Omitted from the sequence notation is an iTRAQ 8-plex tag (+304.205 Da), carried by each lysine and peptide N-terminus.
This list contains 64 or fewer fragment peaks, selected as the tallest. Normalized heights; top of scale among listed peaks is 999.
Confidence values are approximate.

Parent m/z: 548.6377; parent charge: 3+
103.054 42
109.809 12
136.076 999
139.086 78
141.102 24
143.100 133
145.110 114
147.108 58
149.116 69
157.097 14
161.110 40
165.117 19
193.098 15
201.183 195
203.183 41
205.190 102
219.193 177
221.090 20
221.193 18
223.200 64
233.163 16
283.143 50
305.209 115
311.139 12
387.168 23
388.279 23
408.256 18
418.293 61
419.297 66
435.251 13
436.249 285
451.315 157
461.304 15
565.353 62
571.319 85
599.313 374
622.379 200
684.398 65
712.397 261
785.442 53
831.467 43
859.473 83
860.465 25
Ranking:
* MYLFYGNK (confidence 99%)
Calculated mass: 1642.9003 Da | Explained intensity: 64% | Cleavages seen: 7 of 7 | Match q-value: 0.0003 | From protein: AP-2 complex subunit alpha (A0A3Q1FPB4) | Taxon: Acanthochromis polyacanthus
Explained peaks: [(136.076, "imm. Y"), (193.098, "internal-YG-28"), (221.090, "internal-YG"), (283.143, "internal-FY-28"), (305.209, "whole tag"), (311.139, "internal-FY"), (408.256, "a1"), (436.249, "b1"), (451.315, "y1"), (565.353, "y2"), (571.319, "a2"), (599.313, "b2"), (622.379, "y3"), (684.398, "a3"), (712.397, "b3"), (785.442, "y4")]

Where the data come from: Biological source: Acanthochromis polyacanthus. The proteins had been digested by trypsin. Instrument | Q Exactive HF.